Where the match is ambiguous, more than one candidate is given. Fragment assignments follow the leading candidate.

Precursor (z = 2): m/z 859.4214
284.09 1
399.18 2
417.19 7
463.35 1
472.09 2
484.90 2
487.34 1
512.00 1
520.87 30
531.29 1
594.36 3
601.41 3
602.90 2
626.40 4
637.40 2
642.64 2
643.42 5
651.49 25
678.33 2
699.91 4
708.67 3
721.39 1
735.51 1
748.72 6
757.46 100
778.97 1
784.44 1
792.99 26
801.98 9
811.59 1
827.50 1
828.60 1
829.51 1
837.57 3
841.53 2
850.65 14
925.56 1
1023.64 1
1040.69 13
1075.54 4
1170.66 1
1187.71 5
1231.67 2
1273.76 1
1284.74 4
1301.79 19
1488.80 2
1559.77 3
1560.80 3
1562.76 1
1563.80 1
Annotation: 417.19 (y4); 531.29 (y5 +N); 678.33 (y6 +F); 1075.54 (y10); 487.34 (b3 +(tmt)-GTV); 643.42 (b4 +R); 811.59 (b6 +PA); 1040.69 (b8 +ND); 520.87 (b8^2+); 1187.71 (b9 +F); 594.36 (b9^2+); 1301.79 (b10 +N); 651.49 (b10^2+); 699.91 (b11^2+ +P); 757.46 (b12^2+ +D); 792.99 (b13^2+ +A); 626.40 (b4-17); 1023.64 (b8-17); 1284.74 (b10-17); 850.65 (precursor-18^2+)
Putative peptide: (tmt)-GTVRPANDFNPDAD, confident
Modified residues: a TMT 6/10/11-plex tag on the N-terminus; Precursor error: +0.7 ppm; Matched intensity: 80%; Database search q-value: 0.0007; Taxon: Homo sapiens; Observed mass: 1716.828 Da; Order not fixed by the main ion series: G1-V3, P5-A6, N7-D8

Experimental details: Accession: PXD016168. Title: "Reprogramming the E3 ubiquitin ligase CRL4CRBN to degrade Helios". The biological source of the sample is Homo sapiens. The peptides come from proteins digested with trypsin. Fragmentation: CID; instrument: Orbitrap Fusion Lumos. Low-resolution MS/MS; allow 0.5 m/z on fragment masses.